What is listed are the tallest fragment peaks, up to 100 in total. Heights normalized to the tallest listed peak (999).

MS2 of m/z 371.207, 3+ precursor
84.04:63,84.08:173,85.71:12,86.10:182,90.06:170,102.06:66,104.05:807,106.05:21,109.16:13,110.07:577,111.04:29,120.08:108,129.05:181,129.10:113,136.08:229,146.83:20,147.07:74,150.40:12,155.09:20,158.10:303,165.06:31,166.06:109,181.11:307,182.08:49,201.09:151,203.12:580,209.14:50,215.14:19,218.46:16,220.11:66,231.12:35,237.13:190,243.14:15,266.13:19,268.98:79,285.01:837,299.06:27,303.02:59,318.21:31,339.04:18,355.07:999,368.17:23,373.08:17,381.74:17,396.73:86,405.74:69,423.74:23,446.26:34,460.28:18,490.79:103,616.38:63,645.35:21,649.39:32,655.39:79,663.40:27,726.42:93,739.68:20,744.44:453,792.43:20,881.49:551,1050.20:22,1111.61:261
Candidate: MVHQRKLEA (firm, 99%)
Modified residues: none | Molecular formula: C47H82N16O13S | Calculated monoisotopic mass: 1110.5968 Da | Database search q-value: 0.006 | Protein: SWI/SNF-related matrix-associated actin-dependent regulator of chromatin subfamily E member 1 (SMARCE1, Q969G3) | Location: 235-243 | Order not shown by the fragments: K6-E8
Identified fragments: imm. E-H2O at 84.04, imm. K-NH3 at 84.08, imm. L/I at 86.10, y1 at 90.06, imm. E at 102.06, imm. M at 104.05, imm. H at 110.07, y2-H2O at 201.09, a2 at 203.12, int(VH-CO) at 209.14, int(LE-CO) at 215.14, b2 at 231.12, int(VH) at 237.13, int(LE) at 243.14, int(HQ) at 266.13, b3 at 368.17, y4 at 460.28, y8^2 at 490.79, y5 at 616.38, y6-H2O at 726.42, y6 at 744.44, y7 at 881.49, prec at 1111.61

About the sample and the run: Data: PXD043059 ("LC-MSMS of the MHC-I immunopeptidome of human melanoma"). Sampled organism(s): Homo sapiens. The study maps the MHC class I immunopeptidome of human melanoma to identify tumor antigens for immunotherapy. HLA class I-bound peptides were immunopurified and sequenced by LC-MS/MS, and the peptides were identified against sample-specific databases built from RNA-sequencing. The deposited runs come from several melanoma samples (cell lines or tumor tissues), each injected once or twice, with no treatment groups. Experimental condition: extract: MHC class I immunoprecipitated peptides. The peptides under study were measured in the absence of a protease digestion step. MS used: orbitrap.